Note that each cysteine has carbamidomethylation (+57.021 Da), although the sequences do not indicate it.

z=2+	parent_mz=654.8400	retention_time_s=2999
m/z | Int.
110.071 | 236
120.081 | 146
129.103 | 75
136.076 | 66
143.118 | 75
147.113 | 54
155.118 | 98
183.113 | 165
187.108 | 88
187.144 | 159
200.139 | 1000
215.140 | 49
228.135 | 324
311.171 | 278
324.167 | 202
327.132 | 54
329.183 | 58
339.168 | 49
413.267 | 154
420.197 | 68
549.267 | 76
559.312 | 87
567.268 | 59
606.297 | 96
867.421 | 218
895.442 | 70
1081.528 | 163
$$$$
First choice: NITLNFGPQHPA
Chance of being right: 99%
Modified residues: none
Monoisotopic mass: 1307.6622 Da
Precursor mass error: +2.5 ppm
Explained intensity: 76%
From protein: NADH dehydrogenase [ubiquinone] iron-sulfur protein 2, mitochondrial (NDUFS2, O75306)
Protein positions: 79-90
Protein's organism: Homo sapiens
Neutral mass: 1307.665 Da
Order not shown by the fragments: N1-I2, N5-F6, P8-Q9, P11-A12
Assignments: 110.07 immonium H, 120.08 immonium F, 187.11 y2, 187.14 int(IT-CO), 200.14 a2, 215.14 int(IT), 228.14 b2, 311.17 b3-H2O, 324.17 y3, 329.18 b3, 420.20 int(GPQH), 549.27 y5, 606.30 y6, 867.42 y8, 1081.53 y10

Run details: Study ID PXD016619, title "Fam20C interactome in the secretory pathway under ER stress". Sampled organism(s): Homo sapiens. Sample details: strain: HepG2; material: cells; genotype: FLAG-tagged Fam20C overexpression; extract: anti-FLAG immunoprecipitation, in-gel digest. The proteins had been digested by trypsin. Fragment spectra were generated by HCD and measured on Q Exactive.